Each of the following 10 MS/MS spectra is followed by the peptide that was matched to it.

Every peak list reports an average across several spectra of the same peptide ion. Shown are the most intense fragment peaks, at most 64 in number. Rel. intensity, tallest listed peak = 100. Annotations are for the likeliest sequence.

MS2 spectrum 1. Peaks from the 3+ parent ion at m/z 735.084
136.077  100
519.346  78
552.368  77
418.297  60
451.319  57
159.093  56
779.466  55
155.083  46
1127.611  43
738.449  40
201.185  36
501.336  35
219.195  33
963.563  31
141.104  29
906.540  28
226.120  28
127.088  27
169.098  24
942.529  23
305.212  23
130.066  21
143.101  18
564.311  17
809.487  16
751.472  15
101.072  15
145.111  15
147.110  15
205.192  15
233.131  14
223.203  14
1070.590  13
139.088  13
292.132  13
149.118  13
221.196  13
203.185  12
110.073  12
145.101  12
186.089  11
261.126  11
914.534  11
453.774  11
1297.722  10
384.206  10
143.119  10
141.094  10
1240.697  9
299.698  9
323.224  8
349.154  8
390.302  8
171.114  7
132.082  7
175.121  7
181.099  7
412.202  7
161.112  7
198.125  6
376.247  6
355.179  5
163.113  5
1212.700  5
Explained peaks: 101.072 (Imm-Q), 127.088 (int. GP-28), 136.077 (Imm-Y), 141.104 (int. PA-28), 143.119 (int. GI-28), 155.083 (int. GP), 159.093 (Imm-W), 169.098 (int. PA), 171.114 (int. GI), 186.089 (int. QG), 226.120 (int. GPA), 233.131 (int. PY-28), 261.126 (int. PY), 292.132 (int. YQ), 305.212 (whole tag), 349.154 (int. YQG), 355.179 (int. PAW), 390.302 (a1), 412.202 (int. GPAW), 418.297 (b1), 451.319 (y1), 453.774 (y5^2+), 501.336 (b2-18), 519.346 (b2), 552.368 (y2), 738.449 (y3), 751.472 (a4), 779.466 (b4), 809.487 (y4), 906.540 (y5), 914.534 (a5), 942.529 (b5), 963.563 (y6), 1070.590 (b6), 1127.611 (b7), 1212.700 (a8), 1240.697 (b8), 1297.722 (b9)
Suggested sequence: (+304.21)-LTPYYQGIGPAWTK(+304.21) - high, 99%

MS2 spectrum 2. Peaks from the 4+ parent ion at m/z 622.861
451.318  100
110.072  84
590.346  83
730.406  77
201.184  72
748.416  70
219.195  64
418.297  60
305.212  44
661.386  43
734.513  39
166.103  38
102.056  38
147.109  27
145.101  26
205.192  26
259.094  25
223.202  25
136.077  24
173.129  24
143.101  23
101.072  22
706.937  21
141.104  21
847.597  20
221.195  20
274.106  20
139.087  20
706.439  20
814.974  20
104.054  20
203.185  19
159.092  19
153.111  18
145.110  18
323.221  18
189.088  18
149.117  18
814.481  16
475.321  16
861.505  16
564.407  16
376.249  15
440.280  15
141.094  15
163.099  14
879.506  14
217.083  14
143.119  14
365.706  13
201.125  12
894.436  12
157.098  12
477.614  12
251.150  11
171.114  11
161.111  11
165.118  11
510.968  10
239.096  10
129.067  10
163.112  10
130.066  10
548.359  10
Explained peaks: 101.072 (Imm-Q), 102.056 (Imm-E), 110.072 (Imm-H), 274.106 (int. DAS), 305.212 (whole tag), 418.297 (b1), 451.318 (y1), 475.321 (b2), 548.359 (y7-17^2+), 564.407 (y2), 590.346 (b3), 661.386 (b4), 706.439 (y10^2+), 706.937 (y10^2+ M+1), 730.406 (b5-18), 734.513 (y4), 748.416 (b5), 814.481 (y12^2+), 814.974 (y12^2+ M+1), 847.597 (y5), 861.505 (b6)
Suggested sequence: (+304.21)-LGDASLSEGLEQHLLGLK(+304.21) - high, 99%

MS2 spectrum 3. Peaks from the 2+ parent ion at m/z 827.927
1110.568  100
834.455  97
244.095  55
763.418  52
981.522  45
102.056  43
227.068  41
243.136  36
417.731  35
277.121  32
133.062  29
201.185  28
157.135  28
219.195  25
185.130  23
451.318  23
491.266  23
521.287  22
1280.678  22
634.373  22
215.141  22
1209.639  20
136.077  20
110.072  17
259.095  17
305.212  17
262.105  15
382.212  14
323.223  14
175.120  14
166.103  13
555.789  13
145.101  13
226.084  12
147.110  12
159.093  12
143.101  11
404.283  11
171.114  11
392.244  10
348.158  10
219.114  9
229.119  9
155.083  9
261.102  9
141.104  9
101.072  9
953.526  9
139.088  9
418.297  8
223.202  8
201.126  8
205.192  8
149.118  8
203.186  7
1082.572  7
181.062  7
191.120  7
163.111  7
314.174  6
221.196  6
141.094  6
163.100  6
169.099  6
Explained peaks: 102.056 (Imm-E), 133.062 (y1), 244.095 (y2-18), 262.105 (y2), 305.212 (whole tag), 314.174 (int. LEA), 348.158 (int. EAF), 392.244 (b1), 521.287 (b2), 634.373 (b3), 763.418 (b4), 834.455 (b5), 953.526 (a6), 981.522 (b6), 1082.572 (a7), 1110.568 (b7), 1209.639 (b8), 1280.678 (b9)
Suggested sequence: (+304.21)-SELEAFEVALEN - high, 99%

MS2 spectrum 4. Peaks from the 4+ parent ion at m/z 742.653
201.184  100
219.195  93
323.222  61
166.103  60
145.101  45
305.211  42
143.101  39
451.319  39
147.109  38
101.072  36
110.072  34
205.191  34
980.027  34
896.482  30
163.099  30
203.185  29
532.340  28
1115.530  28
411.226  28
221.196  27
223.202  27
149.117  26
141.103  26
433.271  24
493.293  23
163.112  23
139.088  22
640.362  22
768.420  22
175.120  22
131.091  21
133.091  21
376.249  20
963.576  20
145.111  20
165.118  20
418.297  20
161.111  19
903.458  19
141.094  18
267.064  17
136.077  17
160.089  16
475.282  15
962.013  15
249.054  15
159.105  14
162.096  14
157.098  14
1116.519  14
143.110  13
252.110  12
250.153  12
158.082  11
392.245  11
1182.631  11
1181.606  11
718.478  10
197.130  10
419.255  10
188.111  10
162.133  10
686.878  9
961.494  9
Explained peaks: 101.072 (Imm-Q), 110.072 (Imm-H), 175.120 (y1), 305.211 (whole tag), 392.245 (b1), 475.282 (b2-18), 493.293 (b2), 640.362 (b3), 768.420 (b4), 896.482 (b5), 903.458 (y7), 980.027 (y15^2+), 1115.530 (y9), 1116.519 (y9 M+1)
Suggested sequence: (+304.21)-STFQQLPGTGVK(+304.21)PDQFHSQTR - fairly high, 90%

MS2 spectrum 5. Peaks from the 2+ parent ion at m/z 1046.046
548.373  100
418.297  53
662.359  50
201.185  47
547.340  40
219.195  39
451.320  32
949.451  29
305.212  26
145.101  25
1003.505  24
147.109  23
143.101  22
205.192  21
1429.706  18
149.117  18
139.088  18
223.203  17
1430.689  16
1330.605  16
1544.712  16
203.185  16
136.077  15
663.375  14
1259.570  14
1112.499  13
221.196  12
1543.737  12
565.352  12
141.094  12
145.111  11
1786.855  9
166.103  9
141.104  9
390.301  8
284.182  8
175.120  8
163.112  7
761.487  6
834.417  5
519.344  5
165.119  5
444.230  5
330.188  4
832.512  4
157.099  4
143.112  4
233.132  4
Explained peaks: 136.077 (Imm-Y), 305.212 (whole tag), 390.301 (a1), 418.297 (b1), 451.320 (y1), 519.344 (a2), 547.340 (b2), 548.373 (y2), 662.359 (b3), 761.487 (y4), 832.512 (y5), 834.417 (b5), 949.451 (b6), 1112.499 (b7), 1259.570 (b8), 1330.605 (b9), 1429.706 (b10), 1430.689 (b10 M+1), 1543.737 (b11), 1544.712 (y11)
Suggested sequence: (+304.21)-LEN(+0.98)GDDYFAVNPK(+304.21) - high, 99%

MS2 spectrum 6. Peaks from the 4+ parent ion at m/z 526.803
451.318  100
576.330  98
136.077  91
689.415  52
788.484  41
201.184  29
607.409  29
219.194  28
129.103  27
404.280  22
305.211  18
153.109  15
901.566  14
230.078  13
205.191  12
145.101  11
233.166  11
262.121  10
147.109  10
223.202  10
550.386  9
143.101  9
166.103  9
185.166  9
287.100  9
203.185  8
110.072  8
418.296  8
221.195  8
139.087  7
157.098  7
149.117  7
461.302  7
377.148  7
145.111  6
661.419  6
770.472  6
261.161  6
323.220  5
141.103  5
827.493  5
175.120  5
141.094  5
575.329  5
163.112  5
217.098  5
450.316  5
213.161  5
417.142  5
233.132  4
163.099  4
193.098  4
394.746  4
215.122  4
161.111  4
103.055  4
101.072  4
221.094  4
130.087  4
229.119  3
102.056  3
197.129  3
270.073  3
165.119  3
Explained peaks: 129.103 (int. GV-28), 136.077 (Imm-Y), 157.098 (int. GV), 185.166 (int. IV-28), 193.098 (int. GY-28), 213.161 (int. IV), 221.094 (int. GY), 229.119 (int. DI), 230.078 (int. ND), 233.166 (int. IF-28), 261.161 (int. IF), 262.121 (int. FN), 287.100 (int. NDG), 305.211 (whole tag), 377.148 (int. FND), 404.280 (b1), 451.318 (y1), 461.302 (b2), 550.386 (y2), 576.330 (b3), 607.409 (y3), 661.419 (a4), 689.415 (b4), 770.472 (y4), 788.484 (b5), 827.493 (y5), 901.566 (b6)
Suggested sequence: (+304.21)-VGDIVIFNDGYGVK(+304.21) - high, 99%

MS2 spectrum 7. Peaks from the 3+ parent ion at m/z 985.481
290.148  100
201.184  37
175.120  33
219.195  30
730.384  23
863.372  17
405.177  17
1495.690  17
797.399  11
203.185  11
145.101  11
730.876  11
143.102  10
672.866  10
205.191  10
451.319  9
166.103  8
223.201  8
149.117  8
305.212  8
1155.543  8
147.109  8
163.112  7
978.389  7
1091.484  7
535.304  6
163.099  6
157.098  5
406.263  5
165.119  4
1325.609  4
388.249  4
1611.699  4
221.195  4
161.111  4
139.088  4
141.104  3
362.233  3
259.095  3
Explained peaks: 175.120 (y1), 290.148 (y2), 305.212 (whole tag), 405.177 (y3), 406.263 (b1), 535.304 (b2), 672.866 (b6^2+), 730.384 (b7^2+), 730.876 (b7^2+ M+1), 797.399 (b4), 863.372 (y7), 978.389 (y8), 1091.484 (y9), 1495.690 (y13)
Suggested sequence: (+304.21)-TEFDK(+304.21)DN(+0.98)GFTVLDAC(+57.02)QVN(+0.98)DR - high, 99%

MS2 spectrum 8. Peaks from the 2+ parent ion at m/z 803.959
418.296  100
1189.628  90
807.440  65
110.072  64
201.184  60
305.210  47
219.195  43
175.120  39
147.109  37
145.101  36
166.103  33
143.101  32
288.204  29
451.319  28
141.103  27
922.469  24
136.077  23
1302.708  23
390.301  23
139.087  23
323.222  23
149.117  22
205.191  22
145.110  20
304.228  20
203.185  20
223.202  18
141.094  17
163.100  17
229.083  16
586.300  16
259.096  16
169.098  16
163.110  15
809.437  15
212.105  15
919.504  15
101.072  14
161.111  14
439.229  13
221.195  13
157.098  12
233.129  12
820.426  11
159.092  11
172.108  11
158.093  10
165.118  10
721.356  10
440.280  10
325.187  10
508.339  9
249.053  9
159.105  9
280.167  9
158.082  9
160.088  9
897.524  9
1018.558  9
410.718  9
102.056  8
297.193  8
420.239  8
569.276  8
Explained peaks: 102.056 (Imm-E), 136.077 (Imm-Y), 158.093 (y1-17), 175.120 (y1), 288.204 (y2), 305.210 (whole tag), 390.301 (a1), 418.296 (b1), 807.440 (y6), 922.469 (y7), 1189.628 (y10)
Suggested sequence: (+304.21)-LPAVN(+0.98)NIYELR - high, 98%

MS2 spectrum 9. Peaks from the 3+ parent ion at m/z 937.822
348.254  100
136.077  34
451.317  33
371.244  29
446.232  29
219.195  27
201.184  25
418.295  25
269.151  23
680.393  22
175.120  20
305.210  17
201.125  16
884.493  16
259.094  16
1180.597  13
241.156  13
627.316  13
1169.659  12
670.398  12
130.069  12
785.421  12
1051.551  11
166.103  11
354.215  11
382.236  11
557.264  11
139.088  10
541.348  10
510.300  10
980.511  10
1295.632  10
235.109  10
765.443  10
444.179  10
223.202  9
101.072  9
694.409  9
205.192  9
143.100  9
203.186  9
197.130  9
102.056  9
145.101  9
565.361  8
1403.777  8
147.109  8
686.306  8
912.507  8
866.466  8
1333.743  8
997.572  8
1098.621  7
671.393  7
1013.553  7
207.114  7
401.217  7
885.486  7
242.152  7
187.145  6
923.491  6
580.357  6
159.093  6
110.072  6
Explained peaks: 102.056 (Imm-E), 136.077 (Imm-Y), 159.093 (Imm-W), 175.120 (y1), 305.210 (whole tag), 354.215 (y3-17), 371.244 (y3), 418.295 (b1), 541.348 (y5), 565.361 (b2), 670.398 (y6), 671.393 (y6 M+1), 680.393 (b3), 785.421 (y7), 866.466 (b4), 884.493 (y8), 885.486 (y8 M+1), 923.491 (b5), 980.511 (b6), 997.572 (y9), 1051.551 (b7), 1098.621 (y10), 1169.659 (y11), 1180.597 (b8), 1295.632 (b9), 1403.777 (y13)
Suggested sequence: (+304.21)-LFDWGGAEN(+0.98)LAYATLVDEGIPVR - high, 99%

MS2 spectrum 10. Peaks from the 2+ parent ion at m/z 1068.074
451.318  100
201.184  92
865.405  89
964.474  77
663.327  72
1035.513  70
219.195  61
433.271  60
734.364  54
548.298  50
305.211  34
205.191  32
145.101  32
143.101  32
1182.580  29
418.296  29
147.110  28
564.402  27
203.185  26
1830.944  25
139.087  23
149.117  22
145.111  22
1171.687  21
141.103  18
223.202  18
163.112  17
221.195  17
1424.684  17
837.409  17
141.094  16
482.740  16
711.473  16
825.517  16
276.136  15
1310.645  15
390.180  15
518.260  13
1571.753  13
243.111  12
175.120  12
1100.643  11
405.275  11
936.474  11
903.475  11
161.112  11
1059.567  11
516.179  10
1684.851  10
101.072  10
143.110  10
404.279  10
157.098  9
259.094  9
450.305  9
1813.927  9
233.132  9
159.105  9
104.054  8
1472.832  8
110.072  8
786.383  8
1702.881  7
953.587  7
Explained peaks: 101.072 (Imm-Q), 104.054 (Imm-M), 243.111 (int. QN), 276.136 (int. FQ), 305.211 (whole tag), 390.180 (int. FQN), 405.275 (a1), 433.271 (b1), 451.318 (y1), 548.298 (b2), 564.402 (y2), 663.327 (b3), 711.473 (y3), 734.364 (b4), 825.517 (y4), 837.409 (a5), 865.405 (b5), 936.474 (a6), 964.474 (b6), 1035.513 (b7), 1059.567 (p-17^2+), 1100.643 (y6), 1171.687 (y7), 1182.580 (b8), 1310.645 (b9), 1424.684 (b10), 1472.832 (y10), 1571.753 (b11), 1702.881 (y12)
Suggested sequence: (+304.21)-QDDAMVAFQNFIK(+304.21) - high, 99%

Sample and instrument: Sampled organism(s): Escherichia coli. Acquired with HCD fragmentation.